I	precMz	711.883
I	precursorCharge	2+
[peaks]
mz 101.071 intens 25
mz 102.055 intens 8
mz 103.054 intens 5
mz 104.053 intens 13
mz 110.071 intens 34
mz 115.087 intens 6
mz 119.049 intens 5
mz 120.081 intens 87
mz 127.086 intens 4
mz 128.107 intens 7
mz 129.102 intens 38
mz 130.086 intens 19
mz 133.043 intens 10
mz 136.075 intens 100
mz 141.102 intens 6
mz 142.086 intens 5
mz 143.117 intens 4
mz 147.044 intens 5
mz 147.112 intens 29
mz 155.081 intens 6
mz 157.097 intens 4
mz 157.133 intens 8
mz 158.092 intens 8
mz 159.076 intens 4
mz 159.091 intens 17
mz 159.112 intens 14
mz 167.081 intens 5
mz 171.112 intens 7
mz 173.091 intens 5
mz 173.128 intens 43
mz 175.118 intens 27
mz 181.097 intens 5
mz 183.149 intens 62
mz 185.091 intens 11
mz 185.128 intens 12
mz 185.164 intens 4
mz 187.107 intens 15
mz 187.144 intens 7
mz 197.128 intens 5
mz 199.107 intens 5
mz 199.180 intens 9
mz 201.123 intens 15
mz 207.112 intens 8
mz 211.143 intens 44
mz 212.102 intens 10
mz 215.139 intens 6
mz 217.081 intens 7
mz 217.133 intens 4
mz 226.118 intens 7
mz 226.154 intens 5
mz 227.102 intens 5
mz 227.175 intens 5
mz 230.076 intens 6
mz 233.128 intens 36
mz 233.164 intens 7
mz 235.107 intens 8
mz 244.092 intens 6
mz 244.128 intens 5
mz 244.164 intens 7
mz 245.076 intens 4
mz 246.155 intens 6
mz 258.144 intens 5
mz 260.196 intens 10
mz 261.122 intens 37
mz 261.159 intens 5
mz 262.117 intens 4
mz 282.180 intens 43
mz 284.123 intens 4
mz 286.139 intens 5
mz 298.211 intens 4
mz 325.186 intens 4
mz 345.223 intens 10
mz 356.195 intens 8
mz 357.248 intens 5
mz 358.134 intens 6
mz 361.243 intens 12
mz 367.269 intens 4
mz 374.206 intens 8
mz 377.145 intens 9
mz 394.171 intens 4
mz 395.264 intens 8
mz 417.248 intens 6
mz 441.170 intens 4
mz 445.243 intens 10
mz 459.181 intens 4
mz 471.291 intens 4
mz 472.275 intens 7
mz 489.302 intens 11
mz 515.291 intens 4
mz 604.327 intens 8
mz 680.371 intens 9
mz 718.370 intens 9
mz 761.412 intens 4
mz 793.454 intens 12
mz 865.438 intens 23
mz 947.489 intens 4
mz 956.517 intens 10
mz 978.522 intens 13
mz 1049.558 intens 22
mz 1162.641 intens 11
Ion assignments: {"147.112": "y1+ +K", "260.196": "y2+ +L", "361.243": "y3+ +T", "489.302": "y4+ +Q", "604.327": "y5+ +D", "718.370": "y6+ +N", "865.438": "y7+ +F", "978.522": "y8+ +L", "1049.558": "y9+ +A", "1162.641": "y10+ +L", "261.122": "b2+ +YP", "374.206": "b3+ +L", "445.243": "b4+ +A", "129.102": "y1-H2O+", "130.086": "y1-NH3+", "471.291": "y4-H2O+", "472.275": "y4-NH3+", "356.195": "b3-H2O+", "233.128": "a2+", "417.248": "a4+", "282.180": "internal PLA", "298.211": "internal LAL", "358.134": "internal NDQ", "377.145": "internal FND", "395.264": "internal PLAL", "459.181": "internal NDQT", "101.071": "Imm-Q", "120.081": "Imm-F", "136.075": "Imm-Y"}
What it could be:
* YPLALFNDQTLK | 0.99
Modified residues: none; Molecular formula: C67H103N15O19; Stretches of unproven order: Y1-P2

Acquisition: Sample origin: Rattus norvegicus. The enzyme used for digestion was trypsin.